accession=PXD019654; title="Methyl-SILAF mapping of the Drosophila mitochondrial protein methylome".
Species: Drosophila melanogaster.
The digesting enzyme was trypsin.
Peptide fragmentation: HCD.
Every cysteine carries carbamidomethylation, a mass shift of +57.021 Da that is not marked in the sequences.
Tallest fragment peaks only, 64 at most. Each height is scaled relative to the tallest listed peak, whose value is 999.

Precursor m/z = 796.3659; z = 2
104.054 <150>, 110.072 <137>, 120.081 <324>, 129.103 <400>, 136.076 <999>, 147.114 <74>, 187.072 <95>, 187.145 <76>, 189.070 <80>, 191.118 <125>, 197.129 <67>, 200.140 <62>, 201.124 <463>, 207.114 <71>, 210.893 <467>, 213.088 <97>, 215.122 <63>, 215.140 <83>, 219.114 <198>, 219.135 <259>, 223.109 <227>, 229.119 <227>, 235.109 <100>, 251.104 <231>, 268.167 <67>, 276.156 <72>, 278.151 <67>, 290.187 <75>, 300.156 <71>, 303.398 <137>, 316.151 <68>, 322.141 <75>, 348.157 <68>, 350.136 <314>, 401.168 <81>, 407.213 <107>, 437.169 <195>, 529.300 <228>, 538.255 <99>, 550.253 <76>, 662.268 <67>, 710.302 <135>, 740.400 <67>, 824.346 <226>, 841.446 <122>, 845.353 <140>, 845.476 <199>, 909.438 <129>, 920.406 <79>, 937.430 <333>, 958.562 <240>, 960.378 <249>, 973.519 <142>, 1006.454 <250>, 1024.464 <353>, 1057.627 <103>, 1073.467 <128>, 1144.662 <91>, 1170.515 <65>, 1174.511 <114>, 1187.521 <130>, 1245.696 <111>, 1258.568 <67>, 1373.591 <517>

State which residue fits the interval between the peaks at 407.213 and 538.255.
The gap equals 131.042 and corresponds to methionine (M), which has a residue mass of 131.040.

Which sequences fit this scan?
KFMMGDNISYADLS
Match confidence: 0.99

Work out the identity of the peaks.
104.054 [imm M], 120.081 [imm F], 136.076 [imm Y], 187.072 [int(AD)], 189.070 [int(MG)], 201.124 [y2-18], 207.114 [int(YA-28)], 219.135 [y2], 223.109 [int(SY-28)], 229.119 [int(DL)], 235.109 [int(YA)], 251.104 [int(SY)], 300.156 [int(ADL)], 316.151 [y3-18], 322.141 [int(SYA)], 350.136 [int(YAD)], 407.213 [b3], 437.169 [int(SYAD)], 538.255 [b4], 550.253 [y5-18], 710.302 [b6], 824.346 [b7], 909.438 [a8], 920.406 [b8-17], 937.430 [b8], 1006.454 [b9-18], 1024.464 [b9], 1187.521 [b10], 1258.568 [b11], 1373.591 [b12]

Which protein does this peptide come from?
GH16740p (GstT4, Q8MRM0), residues 159 to 172 (shared; other genes: 1).

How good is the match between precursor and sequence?
The computed m/z is 796.3602; the error is therefore +7.2 ppm.

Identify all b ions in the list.
b3, b4, b6, b7, b8, b9, b10, b11 and b12.

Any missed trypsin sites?
1, namely after K1.